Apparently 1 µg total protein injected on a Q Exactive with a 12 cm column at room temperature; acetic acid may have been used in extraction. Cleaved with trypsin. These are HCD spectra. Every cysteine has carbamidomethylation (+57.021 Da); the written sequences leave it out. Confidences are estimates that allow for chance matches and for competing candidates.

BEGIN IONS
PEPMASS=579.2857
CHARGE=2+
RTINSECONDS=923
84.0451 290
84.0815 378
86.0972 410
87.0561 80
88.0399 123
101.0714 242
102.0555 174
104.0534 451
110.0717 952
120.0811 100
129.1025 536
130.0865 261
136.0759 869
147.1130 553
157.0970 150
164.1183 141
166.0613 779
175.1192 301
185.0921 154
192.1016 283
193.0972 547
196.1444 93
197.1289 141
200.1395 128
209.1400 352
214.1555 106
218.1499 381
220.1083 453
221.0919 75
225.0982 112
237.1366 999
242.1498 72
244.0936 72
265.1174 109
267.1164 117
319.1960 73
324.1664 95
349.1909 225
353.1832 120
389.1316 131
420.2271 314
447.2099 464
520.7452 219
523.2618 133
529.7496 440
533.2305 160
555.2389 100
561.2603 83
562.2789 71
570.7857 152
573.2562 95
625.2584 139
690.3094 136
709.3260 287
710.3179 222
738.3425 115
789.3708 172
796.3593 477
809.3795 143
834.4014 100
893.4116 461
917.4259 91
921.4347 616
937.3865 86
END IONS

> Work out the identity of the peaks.
m/z 147.1130: y_1
m/z 218.1499: y_2
m/z 349.1909: y_3
m/z 420.2271: y_4
m/z 834.4014: y_8
m/z 921.4347: y_9
m/z 529.7496: y_10++
m/z 237.1366: b_2
m/z 324.1664: b_3
m/z 625.2584: b_6
m/z 738.3425: b_7
m/z 809.3795: b_8
m/z 129.1025: y_1-H2O
m/z 130.0865: y_1-NH3
m/z 200.1395: y_2-H2O
m/z 520.7452: y_10-H2O++
m/z 209.1400: a_2
m/z 225.0982: internal-HS
m/z 389.1316: internal-SDDA
m/z 84.0815: immonium K-NH3
m/z 86.0972: immonium L/I
m/z 88.0399: immonium D
m/z 104.0534: immonium M
m/z 110.0717: immonium H

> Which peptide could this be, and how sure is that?
VHSDDAIAMAK 0.99

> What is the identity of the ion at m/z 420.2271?
At m/z 420.2271: y_4, corresponding to the last 4 residues (AMAK), charge 1+.

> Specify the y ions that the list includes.
y1, y2, y3, y4, y8, y9 and y10.

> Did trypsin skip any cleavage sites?
No missed sites.

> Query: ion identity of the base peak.
That's b_2 at m/z 237.1366, in other words the first 2 residues (VH), charge 1+.